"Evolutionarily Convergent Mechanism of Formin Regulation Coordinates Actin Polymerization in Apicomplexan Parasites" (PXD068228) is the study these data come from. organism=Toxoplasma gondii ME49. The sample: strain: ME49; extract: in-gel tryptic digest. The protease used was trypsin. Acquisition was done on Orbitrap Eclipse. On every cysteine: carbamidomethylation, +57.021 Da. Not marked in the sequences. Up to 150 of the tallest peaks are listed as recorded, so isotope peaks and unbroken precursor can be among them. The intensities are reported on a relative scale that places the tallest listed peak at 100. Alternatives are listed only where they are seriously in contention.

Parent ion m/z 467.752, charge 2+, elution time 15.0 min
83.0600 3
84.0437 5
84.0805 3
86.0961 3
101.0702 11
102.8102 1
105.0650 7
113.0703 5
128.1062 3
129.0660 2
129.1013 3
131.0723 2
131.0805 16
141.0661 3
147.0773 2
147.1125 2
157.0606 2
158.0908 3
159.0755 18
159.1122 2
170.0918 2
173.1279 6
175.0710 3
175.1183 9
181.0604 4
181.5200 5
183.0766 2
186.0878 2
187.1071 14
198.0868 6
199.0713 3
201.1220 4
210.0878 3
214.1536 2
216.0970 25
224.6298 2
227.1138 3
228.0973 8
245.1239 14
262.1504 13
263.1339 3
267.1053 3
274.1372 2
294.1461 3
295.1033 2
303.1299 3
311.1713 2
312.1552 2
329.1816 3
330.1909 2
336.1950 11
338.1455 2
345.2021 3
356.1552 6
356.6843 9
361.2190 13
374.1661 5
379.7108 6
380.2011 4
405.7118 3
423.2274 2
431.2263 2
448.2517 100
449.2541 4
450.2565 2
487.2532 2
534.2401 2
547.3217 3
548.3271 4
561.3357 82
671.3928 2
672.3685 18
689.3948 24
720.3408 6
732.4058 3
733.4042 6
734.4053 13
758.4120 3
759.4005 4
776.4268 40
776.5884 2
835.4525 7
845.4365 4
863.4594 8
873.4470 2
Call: ASSQISVSR
Reliability: very high, 99%
Mods: none
Calculated monoisotopic mass: 933.4880 Da
Share of listed intensity explained: 79%
Bond coverage: 8 of 8
From protein: Formin FRM1 (FRM1, S8F5G6)
Protein positions: 995-1003
Measured neutral mass: 933.489 Da
Residues the ladder does not order: none
Fragment ions: 175.1183 [y1 +R] | 262.1504 [y2 +S] | 361.2190 [y3 +V] | 448.2517 [y4 +S] | 224.6298 [y4++] | 561.3357 [y5 +I] | 689.3948 [y6 +Q] | 345.2021 [y6++] | 776.4268 [y7 +S] | 863.4594 [y8 +S] | 159.0755 [b2 +AS] | 374.1661 [b4 +SQ] | 487.2532 [b5 +I] | 158.0908 [y1-NH3] | 245.1239 [y2-NH3] | 431.2263 [y4-NH3] | 672.3685 [y6-NH3] | 336.1950 [y6-H2O++] | 758.4120 [y7-H2O] | 759.4005 [y7-NH3] | 379.7108 [y7-H2O++] | 380.2011 [y7-NH3++] | 423.2274 [y8-H2O++] | 141.0661 [b2-H2O] | 228.0973 [b3-H2O] | 356.1552 [b4-H2O] | 131.0805 [a2] | 147.0773 [internal SS-CO] | 157.0606 [internal SS-H2O] | 159.1122 [internal SV-CO] | 173.1279 [internal IS-CO] | 175.0710 [internal SS] | 187.1071 [internal SV] | 198.0868 [internal SQ-H2O] | 201.1220 [internal IS] | 216.0970 [internal SQ] | 303.1299 [internal SSQ] | 311.1713 [internal SQI-H2O] | 329.1816 [internal SQI] | 84.0437 [Imm-Q-NH3] | 86.0961 [Imm-L/I] | 101.0702 [Imm-Q] | 449.2541 [y4 isotope] | 450.2565 [y4 2nd isotope]